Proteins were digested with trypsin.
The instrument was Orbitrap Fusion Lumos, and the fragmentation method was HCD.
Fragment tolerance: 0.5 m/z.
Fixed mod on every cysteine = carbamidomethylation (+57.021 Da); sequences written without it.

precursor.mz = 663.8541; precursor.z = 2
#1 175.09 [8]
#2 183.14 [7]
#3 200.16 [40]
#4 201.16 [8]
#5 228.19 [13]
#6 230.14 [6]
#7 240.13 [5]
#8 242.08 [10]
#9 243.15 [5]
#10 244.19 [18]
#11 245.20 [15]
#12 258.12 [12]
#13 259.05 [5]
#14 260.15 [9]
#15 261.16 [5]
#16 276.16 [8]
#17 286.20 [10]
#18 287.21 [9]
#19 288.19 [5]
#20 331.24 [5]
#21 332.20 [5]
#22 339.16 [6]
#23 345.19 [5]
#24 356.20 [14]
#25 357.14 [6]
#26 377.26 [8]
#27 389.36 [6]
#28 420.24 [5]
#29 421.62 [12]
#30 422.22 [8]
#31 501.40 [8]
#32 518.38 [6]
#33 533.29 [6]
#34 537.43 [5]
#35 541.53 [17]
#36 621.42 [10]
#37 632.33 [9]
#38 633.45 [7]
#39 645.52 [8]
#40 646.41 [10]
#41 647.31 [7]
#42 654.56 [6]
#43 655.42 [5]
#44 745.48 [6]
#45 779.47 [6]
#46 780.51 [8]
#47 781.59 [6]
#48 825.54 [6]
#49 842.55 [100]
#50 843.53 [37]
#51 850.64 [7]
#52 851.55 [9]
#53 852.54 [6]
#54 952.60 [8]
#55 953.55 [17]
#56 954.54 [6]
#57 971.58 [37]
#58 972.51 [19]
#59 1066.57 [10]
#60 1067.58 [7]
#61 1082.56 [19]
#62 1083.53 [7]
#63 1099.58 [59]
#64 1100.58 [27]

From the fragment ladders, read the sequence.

The neutral mass of the precursor (m/z 663.8541, 2+) is 1325.694 Da.

With water plus a proton (19.018) as the starting point, the y ladder from the C-terminus reads:
y1 175.09: +156.07 = R
y2 276.16: +101.07 = T
y3 389.36: +113.20 = L/I
y4 518.38: +129.02 = E
y5 632.33: +113.95 = N
y6 745.48: +113.15 = L/I
y7 842.55: +97.07 = P
y8 971.58: +129.03 = E
y9 1099.58: +128.00 = K/Q
Difference between MH+ and the last y ion: 227.12 = tentatively A + R, or K/Q + V, or L/I + N, order unknown

The b series goes from the N-terminus, and its starting value is a proton (1.007):
b2 228.19: +227.18 = tentatively A + R, or K/Q + V, or L/I + N, order unknown
b3 356.20: +128.01 = K/Q

Combined: <227.18>(K/Q)EPLNELTR. These steps give only the mass of each gap. L stands for leucine or isoleucine, which have the same mass.

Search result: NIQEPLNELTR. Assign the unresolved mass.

NI weighs 227.127, for the gap of 227.18.
The whole peptide comes to 1325.694 Da, against 1325.694 measured.

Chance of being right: 0.99
Annotated peaks:
- 175.09: y1
- 200.16: a2
- 228.19: b2
- 258.12: y2-H2O
- 276.16: y2
- 339.16: b3-NH3
- 356.20: b3
- 389.36: y3
- 421.62: y7++
- 518.38: y4
- 541.53: y9-H2O++
- 632.33: y5
- 745.48: y6
- 825.54: y7-NH3
- 842.55: y7
- 843.53: y7 iso1
- 953.55: y8-H2O
- 971.58: y8
- 972.51: y8 iso1
- 1082.56: y9-NH3
- 1083.53: y9-NH3 iso1
- 1099.58: y9
- 1100.58: y9 iso1